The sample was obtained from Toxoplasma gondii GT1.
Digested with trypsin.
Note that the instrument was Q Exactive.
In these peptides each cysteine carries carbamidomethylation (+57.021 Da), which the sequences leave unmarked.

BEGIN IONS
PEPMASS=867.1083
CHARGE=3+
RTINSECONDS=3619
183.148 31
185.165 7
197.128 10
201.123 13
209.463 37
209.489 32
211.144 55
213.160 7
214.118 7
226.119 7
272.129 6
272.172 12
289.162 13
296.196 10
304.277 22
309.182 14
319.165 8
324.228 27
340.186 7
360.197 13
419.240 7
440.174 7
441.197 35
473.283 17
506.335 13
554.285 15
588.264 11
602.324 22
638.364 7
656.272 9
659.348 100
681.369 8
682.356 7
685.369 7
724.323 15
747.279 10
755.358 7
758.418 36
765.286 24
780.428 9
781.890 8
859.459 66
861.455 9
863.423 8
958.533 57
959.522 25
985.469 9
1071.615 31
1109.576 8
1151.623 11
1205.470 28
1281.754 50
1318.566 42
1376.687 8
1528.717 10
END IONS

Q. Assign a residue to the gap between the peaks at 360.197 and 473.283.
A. The gap amounts to 113.086; the matching residue is leucine or isoleucine (L/I) at residue mass 113.084.

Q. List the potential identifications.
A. EAAGECFPVEDIPIIVTVGEIANR (secure, 99%)

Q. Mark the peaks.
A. {"internal IP-CO": 183.148, "internal IV-CO": 185.165, "internal PV": 197.128, "internal VT": 201.123, "internal IP": 211.144, "internal IV": 213.160, "y2": 289.162, "internal IPI": 324.228, "y3": 360.197, "b5-H2O": 440.174, "internal PVED": 441.197, "y4": 473.283, "internal PVEDI": 554.285, "y5": 602.324, "y6": 659.348, "b7-H2O": 747.279, "y7": 758.418, "b7": 765.286, "y8": 859.459, "y9": 958.533, "y10": 1071.615, "b11": 1205.470, "y12": 1281.754, "b12": 1318.566, "b14": 1528.717}

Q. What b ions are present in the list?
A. b7, b11, b12 and b14.

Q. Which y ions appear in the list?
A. y2, y3, y4, y5, y6, y7, y8, y9, y10 and y12.

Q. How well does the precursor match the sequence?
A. The theoretical m/z is 867.1073, which gives an error of +1.2 ppm.

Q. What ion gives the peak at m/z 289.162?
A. m/z 289.162 = y2; the last 2 residues (NR), charge 1+.